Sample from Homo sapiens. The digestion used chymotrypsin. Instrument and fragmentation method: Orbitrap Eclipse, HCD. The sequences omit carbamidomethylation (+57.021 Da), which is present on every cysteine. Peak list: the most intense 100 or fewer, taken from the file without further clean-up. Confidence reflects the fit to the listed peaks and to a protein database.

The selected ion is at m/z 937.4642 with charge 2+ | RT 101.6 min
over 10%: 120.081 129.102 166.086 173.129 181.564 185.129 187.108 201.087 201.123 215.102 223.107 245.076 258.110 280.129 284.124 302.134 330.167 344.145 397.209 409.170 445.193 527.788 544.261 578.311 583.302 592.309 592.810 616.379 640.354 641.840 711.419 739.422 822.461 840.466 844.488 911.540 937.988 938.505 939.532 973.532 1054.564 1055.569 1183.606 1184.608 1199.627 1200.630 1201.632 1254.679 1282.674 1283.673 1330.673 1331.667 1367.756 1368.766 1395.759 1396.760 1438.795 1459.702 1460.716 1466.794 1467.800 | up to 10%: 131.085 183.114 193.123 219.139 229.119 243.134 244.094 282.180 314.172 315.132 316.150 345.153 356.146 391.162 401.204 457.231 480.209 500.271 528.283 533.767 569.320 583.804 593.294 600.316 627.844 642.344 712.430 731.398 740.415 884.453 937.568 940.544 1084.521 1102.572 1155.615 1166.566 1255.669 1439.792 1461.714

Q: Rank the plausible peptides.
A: DVSIEMPEELDISQLR
Est. probability: 99%

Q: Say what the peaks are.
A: [(1199.627, "y10"), (1200.630, "y10 iso1"), (1331.667, "y11 iso1"), (1330.673, "y11"), (1201.632, "y10 iso2"), (284.124, "b3-H2O"), (1460.716, "y12 iso1"), (616.379, "y5"), (1459.702, "y12"), (302.134, "b3"), (187.108, "a2"), (215.102, "b2"), (544.261, "b5"), (844.488, "y7"), (397.209, "b4-H2O"), (973.532, "y8"), (1461.714, "y12 iso2"), (1102.572, "y9"), (731.398, "y6"), (600.316, "y10 2+")]

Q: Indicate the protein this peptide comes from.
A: Ubiquitin carboxyl-terminal hydrolase 5 (USP5, P45974), residues 588 to 603.

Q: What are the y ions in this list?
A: y5, y6, y7, y8, y9, y10, y11 and y12.

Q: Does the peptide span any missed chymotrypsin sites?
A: No cut occurred after L10 and L15, so the count is 2.